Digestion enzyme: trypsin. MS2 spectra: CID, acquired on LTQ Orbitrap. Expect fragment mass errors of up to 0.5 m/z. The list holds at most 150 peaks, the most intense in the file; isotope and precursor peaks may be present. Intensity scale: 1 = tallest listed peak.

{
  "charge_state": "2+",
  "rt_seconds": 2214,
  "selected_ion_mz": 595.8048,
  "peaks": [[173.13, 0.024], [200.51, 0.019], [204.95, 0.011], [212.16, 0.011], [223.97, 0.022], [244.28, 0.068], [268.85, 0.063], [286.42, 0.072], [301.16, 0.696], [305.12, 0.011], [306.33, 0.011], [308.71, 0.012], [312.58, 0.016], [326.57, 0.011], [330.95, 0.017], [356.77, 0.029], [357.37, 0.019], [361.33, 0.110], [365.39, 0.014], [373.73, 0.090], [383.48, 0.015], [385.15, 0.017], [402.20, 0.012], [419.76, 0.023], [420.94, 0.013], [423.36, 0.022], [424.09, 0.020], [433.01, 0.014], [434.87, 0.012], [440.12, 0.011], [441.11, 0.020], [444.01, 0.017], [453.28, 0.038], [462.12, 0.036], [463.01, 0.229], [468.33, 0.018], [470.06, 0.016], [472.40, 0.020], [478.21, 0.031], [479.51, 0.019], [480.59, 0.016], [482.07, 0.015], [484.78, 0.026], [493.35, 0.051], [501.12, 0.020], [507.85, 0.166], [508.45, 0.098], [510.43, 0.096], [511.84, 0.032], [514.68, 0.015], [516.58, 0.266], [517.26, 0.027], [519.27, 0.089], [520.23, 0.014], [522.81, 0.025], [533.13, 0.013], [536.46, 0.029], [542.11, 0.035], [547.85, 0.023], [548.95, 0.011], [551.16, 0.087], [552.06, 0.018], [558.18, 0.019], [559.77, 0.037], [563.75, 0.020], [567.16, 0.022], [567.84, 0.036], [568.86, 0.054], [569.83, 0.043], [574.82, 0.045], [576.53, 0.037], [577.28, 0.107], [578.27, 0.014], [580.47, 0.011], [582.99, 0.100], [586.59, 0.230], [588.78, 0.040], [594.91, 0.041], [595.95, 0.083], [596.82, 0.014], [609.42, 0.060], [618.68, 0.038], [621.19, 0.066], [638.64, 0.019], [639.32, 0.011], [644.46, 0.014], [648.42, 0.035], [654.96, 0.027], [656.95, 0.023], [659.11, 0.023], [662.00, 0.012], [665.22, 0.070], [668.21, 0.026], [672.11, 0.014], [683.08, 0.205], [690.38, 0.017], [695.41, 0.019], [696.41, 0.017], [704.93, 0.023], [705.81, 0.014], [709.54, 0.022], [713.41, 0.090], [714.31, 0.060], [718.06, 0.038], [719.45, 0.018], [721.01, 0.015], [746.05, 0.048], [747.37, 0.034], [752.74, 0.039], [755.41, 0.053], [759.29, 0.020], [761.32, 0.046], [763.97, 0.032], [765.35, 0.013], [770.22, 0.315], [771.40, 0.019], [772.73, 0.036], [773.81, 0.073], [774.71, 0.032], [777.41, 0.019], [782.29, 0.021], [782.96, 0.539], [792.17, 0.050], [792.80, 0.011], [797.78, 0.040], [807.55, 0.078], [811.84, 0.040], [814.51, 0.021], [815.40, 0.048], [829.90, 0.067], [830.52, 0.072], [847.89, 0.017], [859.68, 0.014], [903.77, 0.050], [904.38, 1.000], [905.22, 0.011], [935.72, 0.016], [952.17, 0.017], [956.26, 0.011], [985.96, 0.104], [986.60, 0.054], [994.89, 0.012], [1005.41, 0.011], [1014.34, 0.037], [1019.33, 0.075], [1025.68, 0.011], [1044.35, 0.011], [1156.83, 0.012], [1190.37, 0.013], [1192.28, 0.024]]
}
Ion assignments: 361.33: y3 | 508.45: y4 | 807.55: y6 | 904.38: y7 | 830.52: b7 | 986.60: b8 | 507.85: y8-H2O(2+) | 586.59: precursor-H2O(2+) | 905.22: y7 M+1
Peptide candidates:
1) ASQPWLFRDA	99%
Modifications: none
Molecular formula: C55H79N15O15
Calculated mass: 1189.5880 Da
Bonds covered: 5 of 9
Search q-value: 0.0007
Measured neutral mass: 1189.595 Da
Residues whose order the peaks leave open: A1-Q3, W5-L6, D9-A10